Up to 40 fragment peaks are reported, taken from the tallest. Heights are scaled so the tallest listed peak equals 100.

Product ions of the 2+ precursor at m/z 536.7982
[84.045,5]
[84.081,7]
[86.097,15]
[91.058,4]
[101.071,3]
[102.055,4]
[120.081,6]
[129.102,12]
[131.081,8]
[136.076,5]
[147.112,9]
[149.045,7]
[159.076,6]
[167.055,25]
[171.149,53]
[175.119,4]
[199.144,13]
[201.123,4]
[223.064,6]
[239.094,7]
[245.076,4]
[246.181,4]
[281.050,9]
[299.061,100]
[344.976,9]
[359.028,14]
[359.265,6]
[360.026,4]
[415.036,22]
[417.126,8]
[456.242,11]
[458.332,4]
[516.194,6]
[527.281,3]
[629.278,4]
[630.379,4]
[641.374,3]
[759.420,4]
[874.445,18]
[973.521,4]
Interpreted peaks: {"147.11": "y1", "246.18": "y2", "359.27": "y3", "458.33": "y4", "630.38": "y6", "759.42": "y7", "874.45": "y8", "973.52": "y9", "199.14": "b2", "129.10": "y1-H2O", "171.15": "a2", "417.13": "int. DEGD", "84.05": "imm E-H2O", "84.08": "imm K-NH3", "86.10": "imm L/I", "102.06": "imm E"}
Matches:
1) VVDEGDVLVK - 0.99
Modified residues: none
Molecular formula: C47H81N11O17
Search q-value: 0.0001
Residues the ladder does not order: G5-D6

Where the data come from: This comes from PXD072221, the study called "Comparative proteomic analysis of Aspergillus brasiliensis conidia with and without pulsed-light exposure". Origin (species): Aspergillus brasiliensis CBS 101740. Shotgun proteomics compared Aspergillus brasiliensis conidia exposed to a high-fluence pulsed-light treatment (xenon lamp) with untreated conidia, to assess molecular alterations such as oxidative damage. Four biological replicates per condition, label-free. Recorded for this sample: strain: CBS 101740; material: conidia; treatment: untreated control; dose: 0 J/cm2. Proteolysis: trypsin. For these measurements the instrument was Q Exactive HF.